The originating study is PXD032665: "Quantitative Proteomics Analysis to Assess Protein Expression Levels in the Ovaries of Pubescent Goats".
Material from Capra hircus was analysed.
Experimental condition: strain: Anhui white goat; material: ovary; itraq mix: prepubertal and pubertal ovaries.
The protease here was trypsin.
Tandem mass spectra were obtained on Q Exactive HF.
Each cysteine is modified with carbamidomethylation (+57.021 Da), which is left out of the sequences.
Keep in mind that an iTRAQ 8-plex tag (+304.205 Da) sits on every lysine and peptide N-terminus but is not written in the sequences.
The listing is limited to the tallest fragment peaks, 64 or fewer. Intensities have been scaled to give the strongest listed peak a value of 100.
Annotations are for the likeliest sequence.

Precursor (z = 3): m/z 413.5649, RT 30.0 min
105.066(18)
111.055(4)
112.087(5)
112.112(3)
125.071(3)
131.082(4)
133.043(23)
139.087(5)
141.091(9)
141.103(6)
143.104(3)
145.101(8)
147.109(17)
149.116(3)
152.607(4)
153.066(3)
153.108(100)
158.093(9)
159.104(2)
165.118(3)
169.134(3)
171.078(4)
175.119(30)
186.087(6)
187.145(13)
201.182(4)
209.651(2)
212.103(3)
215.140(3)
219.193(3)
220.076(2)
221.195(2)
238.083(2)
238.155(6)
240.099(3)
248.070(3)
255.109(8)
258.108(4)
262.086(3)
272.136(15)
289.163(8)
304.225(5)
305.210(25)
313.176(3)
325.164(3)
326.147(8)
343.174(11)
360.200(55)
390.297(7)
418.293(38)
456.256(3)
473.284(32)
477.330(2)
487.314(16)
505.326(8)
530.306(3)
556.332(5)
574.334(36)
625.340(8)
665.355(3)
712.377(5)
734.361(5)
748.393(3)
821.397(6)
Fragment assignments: 112.087 = imm R-NH3, 133.043 = imm C(cam), 158.093 = y1-NH3, 175.119 = y1, 186.087 = int. AN, 187.145 = int. TI-CO, 215.140 = int. TI, 220.076 = int. SC-CO, 248.070 = int. SC, 262.086 = int. CT, 272.136 = y2-NH3, 289.163 = y2, 343.174 = y3-NH3, 360.200 = y3, 390.297 = a1, 418.293 = b1, 456.256 = y4-NH3, 473.284 = y4, 477.330 = a2, 487.314 = b2-H2O, 505.326 = b2, 574.334 = y5, 665.355 = b3, 734.361 = y6, 748.393 = b4-H2O, 821.397 = y7
Candidate peptides:
- ISCTIANR, probability 99%
Modified residues: only the fixed ones
Formula: C44[13C]7H91N16[15N]O16S
Calculated mass: 1237.6756 Da
Intensity explained: 53%
Backbone bonds with an ion: 7 of 7
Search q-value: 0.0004
Organism: Capra hircus
Observed mass: 1237.673 Da
Order not shown by the fragments: none